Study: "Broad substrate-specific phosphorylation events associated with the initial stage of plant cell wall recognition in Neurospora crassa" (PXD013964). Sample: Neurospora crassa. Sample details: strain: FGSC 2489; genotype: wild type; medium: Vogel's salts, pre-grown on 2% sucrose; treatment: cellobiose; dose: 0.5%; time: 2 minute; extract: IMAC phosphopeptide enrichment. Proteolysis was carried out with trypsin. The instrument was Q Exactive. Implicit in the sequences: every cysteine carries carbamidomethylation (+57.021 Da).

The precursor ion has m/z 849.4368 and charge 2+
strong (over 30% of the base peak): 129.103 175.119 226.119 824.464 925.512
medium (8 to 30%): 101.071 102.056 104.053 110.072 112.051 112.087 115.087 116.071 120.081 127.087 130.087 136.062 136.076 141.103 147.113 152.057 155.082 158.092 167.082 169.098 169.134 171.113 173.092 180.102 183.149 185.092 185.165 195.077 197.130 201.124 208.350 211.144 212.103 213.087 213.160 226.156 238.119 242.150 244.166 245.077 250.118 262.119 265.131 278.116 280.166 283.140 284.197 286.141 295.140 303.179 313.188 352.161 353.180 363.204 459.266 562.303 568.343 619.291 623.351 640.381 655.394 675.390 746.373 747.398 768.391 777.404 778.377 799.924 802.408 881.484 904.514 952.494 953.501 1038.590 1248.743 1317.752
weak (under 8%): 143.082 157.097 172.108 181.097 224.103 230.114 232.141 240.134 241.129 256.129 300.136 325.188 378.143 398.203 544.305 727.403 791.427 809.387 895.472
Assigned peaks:
101.071,imm. Q
112.087,imm. R-NH3
127.087,a2
155.082,b2
158.092,y1-NH3
175.119,y1
265.131,b3-H2O
283.140,b3
286.141,internal TPS
352.161,b4-H3PO4
378.143,internal S[Phospho]PL
562.303,b6-H3PO4
623.351,y6-NH3
640.381,y6
675.390,b7-H3PO4
727.403,y7
824.464,y8
925.512,y9
1038.590,y10
1248.743,y12
1317.752,y13-H3PO4
Interpretation: GPQS[Phospho]PLLTPSPGPLTR
Assignment confidence: confident, 99%
Theoretical neutral mass: 1696.8549 Da
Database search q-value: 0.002
Protein: UDP-glucose 6-dehydrogenase (NCU08228, Q7S3L5)
Observed mass: 1696.859 Da